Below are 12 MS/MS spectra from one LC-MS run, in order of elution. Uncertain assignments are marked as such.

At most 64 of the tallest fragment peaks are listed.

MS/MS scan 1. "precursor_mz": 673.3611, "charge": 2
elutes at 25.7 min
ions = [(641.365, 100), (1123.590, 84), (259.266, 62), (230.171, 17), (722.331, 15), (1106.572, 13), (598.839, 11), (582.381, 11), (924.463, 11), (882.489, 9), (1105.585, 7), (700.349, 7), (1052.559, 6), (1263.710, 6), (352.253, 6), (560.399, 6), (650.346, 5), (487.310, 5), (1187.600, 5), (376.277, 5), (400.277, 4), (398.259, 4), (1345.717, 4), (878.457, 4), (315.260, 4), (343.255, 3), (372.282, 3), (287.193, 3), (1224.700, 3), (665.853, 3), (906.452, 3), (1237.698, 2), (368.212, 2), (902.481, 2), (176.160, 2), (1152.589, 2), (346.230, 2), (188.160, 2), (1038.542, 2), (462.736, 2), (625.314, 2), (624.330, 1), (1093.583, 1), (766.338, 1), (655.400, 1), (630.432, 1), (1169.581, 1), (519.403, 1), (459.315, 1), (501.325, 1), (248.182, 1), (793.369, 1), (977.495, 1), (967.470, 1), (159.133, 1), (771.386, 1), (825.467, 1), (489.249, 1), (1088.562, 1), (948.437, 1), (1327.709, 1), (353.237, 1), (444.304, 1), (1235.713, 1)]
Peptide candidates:
1) [+229.1629]-GSM[+15.9949]QDALK[+229.1629] with a sodium ion in place of a proton (+21.982 Da); the site is not settled (confidence 25%)
Interpreted peaks: tag ion = 230.171 | b(1) = 287.193 | a(2) = 346.230 | y(1) = 376.277 | y(3) = 560.399 | parent-CH4SO++ = 641.365 | b(5)-CH4SO = 722.331 | b(6)-CH4SO = 793.369 | y(5) = 825.467 | b(7)-CH4SO = 906.452 | parent = 1345.717

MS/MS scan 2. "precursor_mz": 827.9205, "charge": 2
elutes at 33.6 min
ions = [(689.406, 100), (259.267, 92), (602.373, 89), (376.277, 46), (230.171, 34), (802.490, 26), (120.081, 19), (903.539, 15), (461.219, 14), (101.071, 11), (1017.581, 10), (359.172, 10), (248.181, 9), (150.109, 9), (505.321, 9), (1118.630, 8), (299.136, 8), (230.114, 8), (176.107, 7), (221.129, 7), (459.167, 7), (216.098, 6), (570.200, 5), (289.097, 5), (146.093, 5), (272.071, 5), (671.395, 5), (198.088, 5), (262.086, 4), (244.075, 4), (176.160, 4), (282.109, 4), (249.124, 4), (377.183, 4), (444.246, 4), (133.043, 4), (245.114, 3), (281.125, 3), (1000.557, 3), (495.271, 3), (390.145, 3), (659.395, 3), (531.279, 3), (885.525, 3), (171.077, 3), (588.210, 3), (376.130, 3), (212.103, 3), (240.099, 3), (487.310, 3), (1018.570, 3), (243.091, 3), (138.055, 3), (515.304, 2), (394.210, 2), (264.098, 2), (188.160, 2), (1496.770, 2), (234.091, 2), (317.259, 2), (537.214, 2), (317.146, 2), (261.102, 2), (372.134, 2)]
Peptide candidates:
1) FTQC[+57.0215]TNTISPEK[+229.1629] (confidence 99%)
Interpreted peaks: imm Q = 101.071 | imm F = 120.081 | imm C(cam) = 133.043 | int. TN-H2O = 198.088 | int. TQ-H2O = 212.103 | int. TN = 216.098 | a(2) = 221.129 | int. TQ = 230.114 | tag ion = 230.171 | int. C[+57.0215]T-CO = 234.091 | int. C[+57.0215]T-H2O = 244.075 | b(2) = 249.124 | int. QC[+57.0215]-CO = 261.102 | int. C[+57.0215]T = 262.086 | int. QC[+57.0215] = 289.097 | int. TNT-H2O = 299.136 | int. TNT = 317.146 | b(3)-H2O = 359.172 | int. TQC[+57.0215]-H2O = 372.134 | int. C[+57.0215]TN = 376.130 | y(1) = 376.277 | b(3) = 377.183 | int. TQC[+57.0215] = 390.145 | y(2)-H2O = 487.310 | y(2) = 505.321 | b(4) = 537.214 | y(3) = 602.373 | y(4)-H2O = 671.395 | y(4) = 689.406 | y(5) = 802.490 | y(6)-H2O = 885.525 | y(6) = 903.539 | y(7)-NH3 = 1000.557 | y(7) = 1017.581 | y(8) = 1118.630

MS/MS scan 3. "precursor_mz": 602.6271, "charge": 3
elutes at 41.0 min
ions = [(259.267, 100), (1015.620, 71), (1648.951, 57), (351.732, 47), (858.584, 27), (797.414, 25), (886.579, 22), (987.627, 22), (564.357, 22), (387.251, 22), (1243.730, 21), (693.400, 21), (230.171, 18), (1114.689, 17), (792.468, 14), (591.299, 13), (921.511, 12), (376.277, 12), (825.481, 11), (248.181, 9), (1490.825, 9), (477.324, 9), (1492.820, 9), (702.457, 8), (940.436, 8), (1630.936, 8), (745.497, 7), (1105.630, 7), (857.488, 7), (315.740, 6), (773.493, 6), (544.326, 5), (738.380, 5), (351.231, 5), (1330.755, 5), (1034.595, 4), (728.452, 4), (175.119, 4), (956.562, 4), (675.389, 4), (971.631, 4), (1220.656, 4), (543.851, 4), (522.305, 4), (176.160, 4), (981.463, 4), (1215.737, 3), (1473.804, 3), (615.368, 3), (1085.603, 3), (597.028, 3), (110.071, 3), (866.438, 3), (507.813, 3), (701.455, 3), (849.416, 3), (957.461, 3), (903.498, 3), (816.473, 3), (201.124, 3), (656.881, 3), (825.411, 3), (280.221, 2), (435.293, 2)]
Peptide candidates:
1) [+229.1629]-Q[-17.0265]YSPHDQSESFLR (confidence 40%)
Interpreted peaks: imm H = 110.071 | y(1) = 175.119 | tag ion = 230.171 | y(4) = 522.305 | b(3) = 591.299 | y(6) = 738.380 | a(5) = 797.414 | b(5) = 825.411 | y(7)-NH3 = 849.416 | y(7) = 866.438 | b(6) = 940.436 | y(8) = 981.463

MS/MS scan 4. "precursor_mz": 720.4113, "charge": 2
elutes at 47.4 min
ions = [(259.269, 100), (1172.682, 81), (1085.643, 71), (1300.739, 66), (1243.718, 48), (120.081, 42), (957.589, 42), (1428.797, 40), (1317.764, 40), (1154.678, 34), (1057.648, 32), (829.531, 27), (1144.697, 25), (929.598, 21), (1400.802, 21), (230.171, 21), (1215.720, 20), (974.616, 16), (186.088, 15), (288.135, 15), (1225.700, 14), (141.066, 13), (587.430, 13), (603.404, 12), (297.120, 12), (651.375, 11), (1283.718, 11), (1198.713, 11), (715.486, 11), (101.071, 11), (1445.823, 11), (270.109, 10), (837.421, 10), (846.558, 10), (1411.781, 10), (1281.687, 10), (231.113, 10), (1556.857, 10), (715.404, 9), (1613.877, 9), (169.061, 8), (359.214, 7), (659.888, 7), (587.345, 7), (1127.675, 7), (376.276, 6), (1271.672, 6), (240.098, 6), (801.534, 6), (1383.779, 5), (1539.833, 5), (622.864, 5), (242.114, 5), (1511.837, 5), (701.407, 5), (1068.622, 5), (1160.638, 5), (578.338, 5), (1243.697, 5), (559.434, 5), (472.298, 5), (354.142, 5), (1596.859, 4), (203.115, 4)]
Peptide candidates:
1) [+229.1629]-ELSYN[+0.9840]NIK[+229.1629] (confidence 30%)
Interpreted peaks: tag ion = 230.171 | b(1) = 359.214 | y(1) = 376.276 | b(2) = 472.298 | y(3) = 603.404 | y(4)-NH3 = 701.407 | b(5) = 837.421

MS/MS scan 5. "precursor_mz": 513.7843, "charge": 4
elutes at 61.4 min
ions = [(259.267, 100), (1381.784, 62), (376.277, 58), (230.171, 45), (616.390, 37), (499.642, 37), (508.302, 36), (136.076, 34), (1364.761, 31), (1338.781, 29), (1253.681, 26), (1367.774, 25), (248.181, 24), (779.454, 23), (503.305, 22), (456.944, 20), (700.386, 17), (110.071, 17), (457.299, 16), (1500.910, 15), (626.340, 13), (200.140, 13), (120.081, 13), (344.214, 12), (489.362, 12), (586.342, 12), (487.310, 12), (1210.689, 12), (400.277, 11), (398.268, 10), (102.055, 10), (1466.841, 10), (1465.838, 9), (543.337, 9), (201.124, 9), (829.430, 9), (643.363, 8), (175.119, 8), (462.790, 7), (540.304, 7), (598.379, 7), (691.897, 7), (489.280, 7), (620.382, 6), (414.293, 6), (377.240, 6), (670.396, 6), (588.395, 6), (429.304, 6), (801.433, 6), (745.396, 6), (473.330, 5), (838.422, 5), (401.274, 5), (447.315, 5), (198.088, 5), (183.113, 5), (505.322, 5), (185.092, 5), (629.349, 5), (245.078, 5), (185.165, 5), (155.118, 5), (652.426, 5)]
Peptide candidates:
1) [+229.1629]-NIEGGEQSQLNYLK[+229.1629] picked at isotope +1 (confidence 90%)
Interpreted peaks: imm E = 102.055 | imm Y = 136.076 | tag ion = 230.171 | b(1) = 344.214 | y(1) = 376.277 | a(2) = 429.304 | b(2) = 457.299 | y(2) = 489.362 | b(3) = 586.342 | b(4)-NH3 = 626.340 | b(4) = 643.363 | y(3) = 652.426 | b(5) = 700.386 | a(6) = 801.433 | b(6) = 829.430

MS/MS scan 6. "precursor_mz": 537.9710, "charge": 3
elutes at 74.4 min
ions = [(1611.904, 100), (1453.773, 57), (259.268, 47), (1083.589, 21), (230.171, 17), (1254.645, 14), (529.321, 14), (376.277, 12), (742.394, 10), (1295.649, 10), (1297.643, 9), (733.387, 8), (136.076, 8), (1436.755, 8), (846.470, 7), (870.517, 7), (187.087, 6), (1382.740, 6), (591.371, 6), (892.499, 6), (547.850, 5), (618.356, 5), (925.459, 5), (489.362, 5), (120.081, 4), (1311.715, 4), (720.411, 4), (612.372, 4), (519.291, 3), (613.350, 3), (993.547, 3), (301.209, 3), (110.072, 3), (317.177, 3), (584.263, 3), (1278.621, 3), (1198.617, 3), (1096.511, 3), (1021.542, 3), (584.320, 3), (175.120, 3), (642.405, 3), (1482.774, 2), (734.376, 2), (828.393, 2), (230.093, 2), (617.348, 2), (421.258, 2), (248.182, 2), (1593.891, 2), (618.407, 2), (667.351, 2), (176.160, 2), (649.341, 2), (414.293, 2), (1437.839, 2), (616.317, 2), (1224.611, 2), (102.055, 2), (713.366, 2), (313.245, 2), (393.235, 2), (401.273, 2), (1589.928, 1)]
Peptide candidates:
1) [+229.1629]-AIDLIDEAGSK[+229.1629] with a sodium ion in place of a proton (+21.982 Da); the site is not settled (confidence 80%)
2) [+229.1629]-AIDLLDEAGSK[+229.1629] plus a sodium ion in place of a proton (+21.982 Da), site not determined (confidence 10%)
The sequence fits with Ile and with Leu.
Interpreted peaks (first sequence): tag ion = 230.171 | b(1) = 301.209 | y(1) = 376.277 | b(2) = 414.293 | b(3) = 529.321 | y(4) = 591.371 | b(4) = 642.405 | y(5) = 742.394 | b(6) = 870.517 | a(7) = 993.547 | b(7) = 1021.542 | y(8) = 1083.589 | y(9) = 1198.617 | parent = 1611.904

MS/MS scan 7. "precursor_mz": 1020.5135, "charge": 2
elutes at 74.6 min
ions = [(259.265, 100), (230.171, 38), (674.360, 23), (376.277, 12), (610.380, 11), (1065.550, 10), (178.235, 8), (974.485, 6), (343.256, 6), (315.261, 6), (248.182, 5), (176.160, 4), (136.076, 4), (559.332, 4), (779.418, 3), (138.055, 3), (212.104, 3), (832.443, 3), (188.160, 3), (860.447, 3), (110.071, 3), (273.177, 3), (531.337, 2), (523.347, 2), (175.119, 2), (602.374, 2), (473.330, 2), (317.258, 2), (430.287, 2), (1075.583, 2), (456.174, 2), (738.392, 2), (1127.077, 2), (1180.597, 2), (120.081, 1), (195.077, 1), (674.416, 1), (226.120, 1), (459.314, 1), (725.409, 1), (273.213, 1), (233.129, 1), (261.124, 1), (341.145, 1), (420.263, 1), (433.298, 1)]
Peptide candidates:
1) [+229.1629]-LSEDWNPNEDSFK[+229.1629] picked at isotope +1 (confidence 99%)
Interpreted peaks: imm F = 120.081 | tag ion = 230.171 | a(1) = 315.261 | int. PNE = 341.145 | b(1) = 343.256 | y(1) = 376.277 | b(2) = 430.287 | int. PNED = 456.174 | y(2) = 523.347 | a(3) = 531.337 | b(3) = 559.332 | y(3) = 610.380 | b(4) = 674.360 | y(4) = 725.409 | a(5) = 832.443 | b(5) = 860.447 | b(6) = 974.485 | y(7) = 1065.550

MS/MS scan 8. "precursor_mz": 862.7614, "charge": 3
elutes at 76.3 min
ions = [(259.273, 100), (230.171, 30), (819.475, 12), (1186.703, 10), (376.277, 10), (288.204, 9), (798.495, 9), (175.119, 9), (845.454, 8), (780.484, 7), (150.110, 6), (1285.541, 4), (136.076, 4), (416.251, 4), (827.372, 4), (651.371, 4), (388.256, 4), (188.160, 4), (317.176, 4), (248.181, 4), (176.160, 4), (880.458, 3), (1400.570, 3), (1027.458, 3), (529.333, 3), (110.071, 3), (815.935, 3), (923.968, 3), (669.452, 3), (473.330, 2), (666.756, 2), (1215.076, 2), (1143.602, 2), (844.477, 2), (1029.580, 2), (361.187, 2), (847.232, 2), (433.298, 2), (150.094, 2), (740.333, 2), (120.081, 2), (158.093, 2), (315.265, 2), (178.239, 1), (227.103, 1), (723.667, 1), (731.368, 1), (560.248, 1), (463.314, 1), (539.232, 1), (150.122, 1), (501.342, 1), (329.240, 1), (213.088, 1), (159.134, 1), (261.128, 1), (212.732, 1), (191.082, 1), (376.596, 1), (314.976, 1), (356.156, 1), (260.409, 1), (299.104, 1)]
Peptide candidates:
1) [+229.1629]-WLGK[+229.1629]QDN[+0.9840]EEAESYWSER (confidence 98%)
Interpreted peaks: imm Y = 136.076 | y(1)-NH3 = 158.093 | y(1) = 175.119 | tag ion = 230.171 | a(1) = 388.256 | b(1) = 416.251 | b(4)-H2O++ = 463.314 | a(2) = 501.342 | b(2) = 529.333 | y(4)-NH3 = 560.248 | b(7)++ = 651.371 | y(5) = 740.333 | b(10)++ = 815.935 | y(6) = 827.372 | b(11)++ = 880.458 | b(12)++ = 923.968 | y(8) = 1027.458 | b(6) = 1186.703 | y(10) = 1285.541 | y(11) = 1400.570

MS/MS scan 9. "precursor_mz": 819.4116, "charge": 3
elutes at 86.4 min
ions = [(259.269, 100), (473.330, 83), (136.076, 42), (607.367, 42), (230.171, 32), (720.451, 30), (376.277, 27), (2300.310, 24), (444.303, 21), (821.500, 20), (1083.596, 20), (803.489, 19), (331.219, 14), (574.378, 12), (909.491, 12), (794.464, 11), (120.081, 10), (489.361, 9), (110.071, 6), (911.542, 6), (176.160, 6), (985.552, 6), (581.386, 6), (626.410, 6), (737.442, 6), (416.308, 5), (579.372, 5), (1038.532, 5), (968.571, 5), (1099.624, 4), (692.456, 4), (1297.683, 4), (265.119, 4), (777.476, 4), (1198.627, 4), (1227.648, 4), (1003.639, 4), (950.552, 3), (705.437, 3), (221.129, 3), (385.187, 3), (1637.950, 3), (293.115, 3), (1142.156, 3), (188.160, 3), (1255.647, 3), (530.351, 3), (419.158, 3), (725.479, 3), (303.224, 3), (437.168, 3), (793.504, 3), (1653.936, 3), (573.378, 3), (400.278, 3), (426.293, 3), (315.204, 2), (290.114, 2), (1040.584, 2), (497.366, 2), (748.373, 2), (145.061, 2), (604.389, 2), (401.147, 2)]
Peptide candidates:
1) [+229.1629]-TIYLTFDN[+0.9840]GYEN[+0.9840]GYTPK[+229.1629] (confidence 99%)
Interpreted peaks: imm F = 120.081 | imm Y = 136.076 | tag ion = 230.171 | int. YT = 265.119 | int. YE = 293.115 | a(1) = 303.224 | b(1) = 331.219 | y(1) = 376.277 | a(2) = 416.308 | b(2)-H2O = 426.293 | int. N[+0.9840]GYT = 437.168 | b(2) = 444.303 | y(2) = 473.330 | y(3) = 574.378 | a(3) = 579.372 | b(3) = 607.367 | a(4) = 692.456 | b(4) = 720.451 | y(4) = 737.442 | a(5) = 793.504 | y(5) = 794.464 | b(5)-H2O = 803.489 | b(5) = 821.500 | y(6) = 909.491 | b(6)-H2O = 950.552 | b(6) = 968.571 | y(7) = 1038.532 | b(7) = 1083.596 | b(8) = 1198.627 | a(9) = 1227.648 | b(9) = 1255.647

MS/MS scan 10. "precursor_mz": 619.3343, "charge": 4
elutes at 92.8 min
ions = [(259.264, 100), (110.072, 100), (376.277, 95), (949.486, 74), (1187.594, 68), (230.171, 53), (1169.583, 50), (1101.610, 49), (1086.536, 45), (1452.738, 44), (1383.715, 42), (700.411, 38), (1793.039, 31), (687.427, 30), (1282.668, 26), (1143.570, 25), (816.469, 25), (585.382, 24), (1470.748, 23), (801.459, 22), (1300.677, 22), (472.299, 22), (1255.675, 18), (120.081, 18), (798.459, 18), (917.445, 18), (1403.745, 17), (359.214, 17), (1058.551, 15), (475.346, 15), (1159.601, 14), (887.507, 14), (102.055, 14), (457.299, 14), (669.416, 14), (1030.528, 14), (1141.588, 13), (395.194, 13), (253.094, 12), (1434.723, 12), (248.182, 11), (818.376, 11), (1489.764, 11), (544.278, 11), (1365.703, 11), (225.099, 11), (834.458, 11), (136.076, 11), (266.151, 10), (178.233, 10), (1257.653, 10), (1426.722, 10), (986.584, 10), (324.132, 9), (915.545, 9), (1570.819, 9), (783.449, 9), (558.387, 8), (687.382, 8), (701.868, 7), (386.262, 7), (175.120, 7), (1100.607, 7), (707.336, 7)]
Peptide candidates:
1) [+229.1629]-GAVTEFDHTLTSVAEET[-18.0106]VK[+229.1629] (confidence 80%)
2) [+229.1629]-GAVTEFDHTLTSVAEE[-18.0106]TVK[+229.1629] (confidence 10%)
Too few site-determining ions to place the modification firmly.
Interpreted peaks (first sequence): imm E = 102.055 | imm H = 110.072 | imm F = 120.081 | int. DH-CO = 225.099 | tag ion = 230.171 | int. DH = 253.094 | y(1) = 376.277 | b(3) = 457.299 | y(2) = 475.346 | y(3) = 558.387 | y(4)-H2O = 669.416 | y(4) = 687.427 | y(5)-H2O = 798.459 | y(5) = 816.469 | b(6) = 834.458 | y(6) = 887.507 | b(7) = 949.486 | y(7) = 986.584 | a(8) = 1058.551 | b(8) = 1086.536 | a(9) = 1159.601 | b(9)-H2O = 1169.583 | b(9) = 1187.594 | b(10)-H2O = 1282.668 | b(10) = 1300.677 | b(11)-H2O = 1383.715 | b(12)-H2O = 1470.748

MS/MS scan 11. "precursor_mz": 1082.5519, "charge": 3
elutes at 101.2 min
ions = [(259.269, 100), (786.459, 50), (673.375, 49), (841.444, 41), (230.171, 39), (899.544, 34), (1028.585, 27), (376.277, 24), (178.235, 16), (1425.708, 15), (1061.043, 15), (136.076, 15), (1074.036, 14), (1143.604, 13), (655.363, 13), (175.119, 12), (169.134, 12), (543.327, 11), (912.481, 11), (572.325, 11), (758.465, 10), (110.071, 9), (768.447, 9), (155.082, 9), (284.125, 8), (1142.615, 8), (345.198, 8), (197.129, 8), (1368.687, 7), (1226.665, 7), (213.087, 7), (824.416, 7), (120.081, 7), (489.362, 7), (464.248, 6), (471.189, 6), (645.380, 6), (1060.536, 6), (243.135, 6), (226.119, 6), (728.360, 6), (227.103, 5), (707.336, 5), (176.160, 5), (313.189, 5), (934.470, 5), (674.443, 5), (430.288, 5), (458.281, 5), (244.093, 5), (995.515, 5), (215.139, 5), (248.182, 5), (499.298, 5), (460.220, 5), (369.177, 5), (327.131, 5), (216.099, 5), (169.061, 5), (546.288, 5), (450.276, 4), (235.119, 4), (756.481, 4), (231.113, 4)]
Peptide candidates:
1) [+229.1629]-DINTILENTISDPVGPEFM[+15.9949]APPTREEI picked at isotope +2 (confidence 75%)
2) [+229.1629]-DINTILEN[+0.9840]TISDPVGPEFM[+15.9949]APPTREEI picked at isotope +1 (confidence 15%)
Either deamidation, or the instrument picked a heavier isotope.
Interpreted peaks (first sequence): imm F = 120.081 | tag ion = 230.171 | y(2)-H2O = 243.135 | int. GPE = 284.125 | b(1) = 345.198 | int. DPVG = 369.177 | a(2) = 430.288 | b(2) = 458.281 | y(4) = 546.288 | b(3) = 572.325 | a(4) = 645.380 | b(4)-H2O = 655.363 | b(4) = 673.375 | a(5) = 758.465 | b(5)-H2O = 768.447 | b(5) = 786.459 | y(7)-NH3 = 824.416 | y(7) = 841.444 | b(6) = 899.544 | y(8) = 912.481 | y(9)-CH4SO = 995.515 | b(7) = 1028.585 | y(12)-CH4SO = 1368.687 | y(13)-CH4SO = 1425.708

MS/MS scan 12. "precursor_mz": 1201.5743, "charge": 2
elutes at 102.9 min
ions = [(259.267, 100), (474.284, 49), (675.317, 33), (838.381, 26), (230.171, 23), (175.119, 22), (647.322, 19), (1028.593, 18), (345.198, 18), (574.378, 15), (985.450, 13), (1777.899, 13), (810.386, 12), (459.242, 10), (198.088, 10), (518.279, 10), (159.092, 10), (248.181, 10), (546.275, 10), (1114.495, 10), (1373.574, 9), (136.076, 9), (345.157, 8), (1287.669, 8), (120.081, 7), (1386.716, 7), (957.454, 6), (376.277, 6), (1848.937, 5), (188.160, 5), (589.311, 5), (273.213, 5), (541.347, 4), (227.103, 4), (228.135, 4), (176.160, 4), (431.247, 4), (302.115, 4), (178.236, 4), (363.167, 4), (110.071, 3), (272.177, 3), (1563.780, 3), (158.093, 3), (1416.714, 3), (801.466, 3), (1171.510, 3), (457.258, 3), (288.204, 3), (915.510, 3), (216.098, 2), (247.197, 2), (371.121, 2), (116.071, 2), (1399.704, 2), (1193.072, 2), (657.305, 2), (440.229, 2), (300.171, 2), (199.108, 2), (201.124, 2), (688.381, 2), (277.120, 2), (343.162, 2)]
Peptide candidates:
1) [+229.1629]-DNSEYFEGSDLNLVDWLR picked at isotope +1 (confidence 99%)
Interpreted peaks: imm F = 120.081 | imm Y = 136.076 | y(1)-NH3 = 158.093 | imm W = 159.092 | y(1) = 175.119 | int. LN = 228.135 | tag ion = 230.171 | int. WL-CO = 272.177 | int. FE = 277.120 | y(2) = 288.204 | int. WL = 300.171 | int. DW = 302.115 | int. DLN = 343.162 | b(1) = 345.198 | a(2) = 431.247 | y(3)-NH3 = 457.258 | b(2) = 459.242 | y(3) = 474.284 | a(3) = 518.279 | b(3) = 546.275 | y(4) = 589.311 | a(4) = 647.322 | b(4)-H2O = 657.305 | b(4) = 675.317 | y(5) = 688.381 | y(6) = 801.466 | a(5) = 810.386 | b(5) = 838.381 | y(7) = 915.510 | a(6) = 957.454 | b(6) = 985.450 | y(8) = 1028.593 | b(7) = 1114.495 | b(8) = 1171.510 | y(11) = 1287.669 | b(10) = 1373.574 | y(12) = 1416.714 | y(13) = 1563.780

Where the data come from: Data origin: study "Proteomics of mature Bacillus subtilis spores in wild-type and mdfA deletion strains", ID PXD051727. The origin of the sample is Bacillus subtilis PY79. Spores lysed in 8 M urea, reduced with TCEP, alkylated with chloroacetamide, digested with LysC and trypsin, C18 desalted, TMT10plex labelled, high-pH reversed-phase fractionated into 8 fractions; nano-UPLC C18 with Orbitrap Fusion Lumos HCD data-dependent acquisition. Digestion enzyme: trypsin.